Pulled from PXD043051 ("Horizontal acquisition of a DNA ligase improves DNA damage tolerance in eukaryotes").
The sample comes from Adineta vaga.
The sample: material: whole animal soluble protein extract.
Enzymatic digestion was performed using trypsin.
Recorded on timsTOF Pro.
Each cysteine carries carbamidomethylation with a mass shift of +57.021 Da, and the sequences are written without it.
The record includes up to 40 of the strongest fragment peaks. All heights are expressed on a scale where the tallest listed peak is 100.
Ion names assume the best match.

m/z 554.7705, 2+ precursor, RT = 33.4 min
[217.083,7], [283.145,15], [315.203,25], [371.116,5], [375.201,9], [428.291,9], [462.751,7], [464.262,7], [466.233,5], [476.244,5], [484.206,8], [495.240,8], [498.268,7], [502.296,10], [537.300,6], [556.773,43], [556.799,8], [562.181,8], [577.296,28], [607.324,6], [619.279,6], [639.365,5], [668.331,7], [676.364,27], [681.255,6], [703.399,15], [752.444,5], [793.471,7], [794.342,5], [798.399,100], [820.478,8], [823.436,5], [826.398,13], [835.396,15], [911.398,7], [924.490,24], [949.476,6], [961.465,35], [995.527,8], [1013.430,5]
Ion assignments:
315.203 → y3+
428.291 → y4+
798.399 → y8+
961.465 → y9+
681.255 → b6+
794.342 → b7+
283.145 → a2+
Match: FYDS(-h2o)GELPAK
Confidence in the match: 15%
Close rivals: FYD(-h2o)SGELPAK [10%]; FYDSGE(-h2o)LPAK [10%]
Observed mass: 1107.526 Da